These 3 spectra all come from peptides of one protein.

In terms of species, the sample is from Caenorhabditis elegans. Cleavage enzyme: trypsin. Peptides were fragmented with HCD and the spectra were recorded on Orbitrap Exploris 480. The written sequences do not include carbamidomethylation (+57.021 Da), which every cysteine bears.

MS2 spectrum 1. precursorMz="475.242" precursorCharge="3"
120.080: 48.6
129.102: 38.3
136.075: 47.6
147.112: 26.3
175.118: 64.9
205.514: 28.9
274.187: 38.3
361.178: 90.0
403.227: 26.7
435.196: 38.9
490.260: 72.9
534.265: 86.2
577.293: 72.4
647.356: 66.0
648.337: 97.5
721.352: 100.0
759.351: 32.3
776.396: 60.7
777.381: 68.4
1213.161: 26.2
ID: YRDVLEASSEVR (99%)
Peak labels: 136.075: imm. Y; 175.118: y1; 274.187: y2; 403.227: y3; 435.196: b3; 490.260: y4; 534.265: b4; 577.293: y5; 647.356: b5; 648.337: y6; 759.351: y7-H2O; 776.396: b6; 777.381: y7

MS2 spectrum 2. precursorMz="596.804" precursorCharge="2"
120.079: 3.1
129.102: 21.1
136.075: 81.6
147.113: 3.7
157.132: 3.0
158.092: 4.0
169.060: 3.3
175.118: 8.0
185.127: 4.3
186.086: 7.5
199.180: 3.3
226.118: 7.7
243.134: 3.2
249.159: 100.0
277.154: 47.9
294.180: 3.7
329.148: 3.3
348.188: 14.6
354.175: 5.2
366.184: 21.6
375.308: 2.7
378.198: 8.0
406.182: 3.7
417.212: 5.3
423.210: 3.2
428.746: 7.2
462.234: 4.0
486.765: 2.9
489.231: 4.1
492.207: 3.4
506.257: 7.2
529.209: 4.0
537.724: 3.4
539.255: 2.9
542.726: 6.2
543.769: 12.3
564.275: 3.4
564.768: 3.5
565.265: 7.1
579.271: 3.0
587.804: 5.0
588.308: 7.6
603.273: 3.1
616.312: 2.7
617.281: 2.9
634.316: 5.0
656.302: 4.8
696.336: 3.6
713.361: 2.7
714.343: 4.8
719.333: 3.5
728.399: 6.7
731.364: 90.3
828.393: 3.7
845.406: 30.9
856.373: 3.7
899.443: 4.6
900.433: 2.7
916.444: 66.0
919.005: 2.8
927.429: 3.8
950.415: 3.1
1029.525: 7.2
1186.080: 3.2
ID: YLANPQQGSSK (99%)
Peak labels: 129.102: y1-H2O; 136.075: imm. Y; 147.113: y1; 157.132: internal-LA-CO; 158.092: internal-AN-CO; 185.127: internal-LA; 186.086: internal-AN; 226.118: internal-PQ; 249.159: a2; 277.154: b2; 348.188: b3; 354.175: internal-PQQ; 366.184: y7(2+); 378.198: y4; 423.210: y8(2+); 462.234: b4; 489.231: y5-NH3; 506.257: y5; 587.804: precursor-H2O(2+); 616.312: y6-H2O; 617.281: y6-NH3; 634.316: y6; 713.361: y7-H2O; 714.343: y7-NH3; 731.364: y7; 828.393: y8-NH3; 845.406: y8; 916.444: y9; 1029.525: y10

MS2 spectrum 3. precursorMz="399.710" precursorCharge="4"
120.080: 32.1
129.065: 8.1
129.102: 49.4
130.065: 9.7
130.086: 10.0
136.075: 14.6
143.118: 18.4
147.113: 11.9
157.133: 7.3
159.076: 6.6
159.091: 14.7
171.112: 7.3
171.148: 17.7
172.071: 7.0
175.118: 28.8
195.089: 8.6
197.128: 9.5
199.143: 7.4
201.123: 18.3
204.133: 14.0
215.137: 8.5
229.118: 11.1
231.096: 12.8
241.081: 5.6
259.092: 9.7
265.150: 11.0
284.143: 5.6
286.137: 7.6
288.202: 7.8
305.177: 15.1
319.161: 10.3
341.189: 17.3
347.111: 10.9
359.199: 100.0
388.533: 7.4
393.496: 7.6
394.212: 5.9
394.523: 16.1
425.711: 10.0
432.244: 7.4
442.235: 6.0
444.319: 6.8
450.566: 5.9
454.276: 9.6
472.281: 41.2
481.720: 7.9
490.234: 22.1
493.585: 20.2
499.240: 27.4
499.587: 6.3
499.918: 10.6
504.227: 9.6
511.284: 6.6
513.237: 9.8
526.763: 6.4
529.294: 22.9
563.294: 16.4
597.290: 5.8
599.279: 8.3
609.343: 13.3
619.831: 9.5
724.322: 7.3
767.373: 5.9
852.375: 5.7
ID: VEELKDSWHLPSR (99%)
Peak labels: 159.091: imm. W; 175.118: y1; 201.123: a2; 229.118: b2; 305.177: y5(2+); 341.189: y3-H2O; 359.199: y3; 454.276: y4-H2O; 472.281: y4; 490.234: y8-H2O(2+); 499.240: y8(2+); 499.587: y12(3+); 499.918: y12(3+) iso1; 563.294: y9(2+); 609.343: y5; 619.831: y10(2+)

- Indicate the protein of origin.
  Conserved oligomeric Golgi complex subunit 1 (cogc-1, G5EE66).

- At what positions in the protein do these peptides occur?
  YRDVLEASSEVR (41-52), VEELKDSWHLPSR (623-635), YLANPQQGSSK (755-765).

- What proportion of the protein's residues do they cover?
  36 of 787 residues (5%).